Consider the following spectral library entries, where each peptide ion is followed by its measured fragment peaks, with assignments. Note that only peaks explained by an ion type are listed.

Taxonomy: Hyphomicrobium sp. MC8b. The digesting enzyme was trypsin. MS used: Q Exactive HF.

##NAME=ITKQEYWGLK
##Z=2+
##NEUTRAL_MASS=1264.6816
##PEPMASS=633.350
M/Z          Height       Ion
102.055      12           immonium E
129.102      100          y1-18
130.087      18           y1-17
136.076      11           immonium Y
147.113      24           y1
159.092      10           immonium W
187.144      12           a2
215.139      6            b2
260.197      5            y2
317.217      18           y3
503.289      22           y4
666.357      15           y5
795.405      14           y6
906.441      15           y7-17
923.460      16           y7
1051.558     8            y8
Certainty: 99%

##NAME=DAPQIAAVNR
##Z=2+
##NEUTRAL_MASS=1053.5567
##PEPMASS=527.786
M/Z          Height       Ion
86.097       32           immonium L/I
87.056       14           immonium N
101.071      14           immonium Q
112.087      11           immonium R-17
158.092      12           y1-17
159.076      24           a2
175.119      41           y1
272.135      16           y2-17
289.162      11           y2
339.202      11           internal PQI
388.230      14           y3
426.239      14           y8-17^2
434.753      10           y8^2
459.267      26           y4
530.304      100          y5
643.388      94           y6
754.424      24           y7-17
771.450      40           y7
Certainty: 99%

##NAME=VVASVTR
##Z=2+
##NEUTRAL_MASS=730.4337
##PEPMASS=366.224
M/Z          Height       Ion
60.045       8            immonium S
72.081       100          immonium V
112.088      3            immonium R-17
158.092      6            y1-17
171.149      36           a2
175.119      29           y1
199.145      9            b2
259.139      10           y2-17
462.268      7            y4
533.304      26           y5
Certainty: 85%

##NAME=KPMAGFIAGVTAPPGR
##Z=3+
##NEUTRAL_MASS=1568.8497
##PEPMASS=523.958
M/Z          Height       Ion
120.081      30           immonium F
145.097      13           internal TA-28
157.133      14           internal IA-28
158.092      12           y1-17
173.092      10           internal TA
175.119      65           y1
185.129      12           internal IA
213.627      25           y4^2
312.167      13           y3-17
329.193      35           y3
409.221      25           y4-17
426.246      100          y4
497.282      33           y5
504.225      11           internal PMAGF
598.330      51           y6
632.321      27           b6
745.406      22           b7
754.427      17           y8
873.462      22           b9
Certainty: 99%